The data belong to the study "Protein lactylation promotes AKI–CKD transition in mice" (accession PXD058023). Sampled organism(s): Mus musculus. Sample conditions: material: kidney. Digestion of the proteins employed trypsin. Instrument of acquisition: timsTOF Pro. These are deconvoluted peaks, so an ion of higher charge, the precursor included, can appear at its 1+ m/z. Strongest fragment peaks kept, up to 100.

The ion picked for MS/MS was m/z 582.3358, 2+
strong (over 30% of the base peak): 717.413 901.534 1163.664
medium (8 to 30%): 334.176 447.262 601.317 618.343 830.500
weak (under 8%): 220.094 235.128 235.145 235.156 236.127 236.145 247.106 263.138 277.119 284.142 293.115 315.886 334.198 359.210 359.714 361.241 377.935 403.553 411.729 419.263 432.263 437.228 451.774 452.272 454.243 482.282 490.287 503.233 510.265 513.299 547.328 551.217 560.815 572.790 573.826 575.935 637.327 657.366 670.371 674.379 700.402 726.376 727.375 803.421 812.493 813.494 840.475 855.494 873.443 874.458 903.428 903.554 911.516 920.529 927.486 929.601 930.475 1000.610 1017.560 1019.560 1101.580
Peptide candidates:
#1 YVALVQEK[hydroxyisobutyryl]K (prob. 0.85)
Precursor mass error: -2.3 ppm
Bond coverage: 8 of 8
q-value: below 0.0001
Precursor neutral mass: 1162.657 Da
Stretches of unproven order: none
Ions assigned: [(901.534, "y7"), (1163.664, "parent"), (717.413, "y5"), (618.343, "y4"), (830.500, "y6"), (334.176, "b3"), (447.262, "b4"), (601.317, "y4-NH3"), (361.241, "y2"), (490.287, "y3"), (235.145, "a2"), (1000.610, "y8"), (263.138, "b2"), (573.826, "parent-NH3++"), (674.379, "b6"), (1017.560, "b8"), (419.263, "a4"), (359.210, "y5++"), (803.421, "b7"), (813.494, "y6-H2O isotope"), (812.493, "y6-H2O"), (657.366, "b6-NH3")]